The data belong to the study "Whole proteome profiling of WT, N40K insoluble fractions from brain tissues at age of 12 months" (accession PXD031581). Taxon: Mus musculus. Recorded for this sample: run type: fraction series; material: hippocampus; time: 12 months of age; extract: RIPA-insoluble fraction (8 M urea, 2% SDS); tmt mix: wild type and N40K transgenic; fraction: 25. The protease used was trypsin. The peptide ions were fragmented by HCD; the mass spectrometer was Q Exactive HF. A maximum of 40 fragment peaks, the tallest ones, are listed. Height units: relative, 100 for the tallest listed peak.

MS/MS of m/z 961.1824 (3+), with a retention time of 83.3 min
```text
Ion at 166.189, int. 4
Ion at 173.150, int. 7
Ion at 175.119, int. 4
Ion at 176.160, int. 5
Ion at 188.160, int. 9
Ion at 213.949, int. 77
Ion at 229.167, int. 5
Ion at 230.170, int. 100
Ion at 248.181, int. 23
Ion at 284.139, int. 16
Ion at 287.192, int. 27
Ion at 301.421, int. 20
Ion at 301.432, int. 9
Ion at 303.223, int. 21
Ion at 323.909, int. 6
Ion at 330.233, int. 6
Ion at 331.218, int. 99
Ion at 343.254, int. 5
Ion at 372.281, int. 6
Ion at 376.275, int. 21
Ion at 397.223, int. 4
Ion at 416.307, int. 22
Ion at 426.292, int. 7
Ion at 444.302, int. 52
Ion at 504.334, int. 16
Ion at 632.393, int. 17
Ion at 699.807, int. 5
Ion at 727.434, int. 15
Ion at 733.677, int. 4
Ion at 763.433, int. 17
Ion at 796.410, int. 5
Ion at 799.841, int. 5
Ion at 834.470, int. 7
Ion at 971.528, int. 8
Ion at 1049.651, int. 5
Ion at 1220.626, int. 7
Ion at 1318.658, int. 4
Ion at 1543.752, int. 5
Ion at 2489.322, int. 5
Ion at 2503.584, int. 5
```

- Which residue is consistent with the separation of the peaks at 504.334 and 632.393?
  The spacing comes out at 128.059. That corresponds to glutamine (Q), residue mass 128.059.

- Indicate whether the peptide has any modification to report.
  Yes. On the peptide: a TMT 6/10/11-plex tag on the N-terminus and a TMT 6/10/11-plex tag on K20.

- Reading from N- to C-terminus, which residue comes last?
  Lysine (K)

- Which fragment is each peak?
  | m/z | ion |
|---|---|
| 230.170 | tag ion |
| 284.139 | int PW |
| 303.223 | a1+ |
| 331.218 | b1+ |
| 376.275 | y1+ |
| 397.223 | int IPW |
| 416.307 | a2+ |
| 426.292 | b2-H2O+ |
| 444.302 | b2+ |
| 504.334 | y2+ |
| 632.393 | y3+ |
| 727.434 | b4+ |
| 763.433 | y4+ |
| 796.410 | int PWLENR |
| 834.470 | y5+ |
| 971.528 | y6+ |
| 1543.752 | y11+ |

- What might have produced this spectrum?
  1. [TMT6plex]-TIPWLENRVPENTMHAMQQK[TMT6plex] (confidence 99%)

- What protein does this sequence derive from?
  Alpha-actinin-1 (Actn1, Q7TPR4), residues 293 to 312.

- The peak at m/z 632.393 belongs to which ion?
  m/z 632.393 = y3+; the last 3 residues (QQK), charge 1+.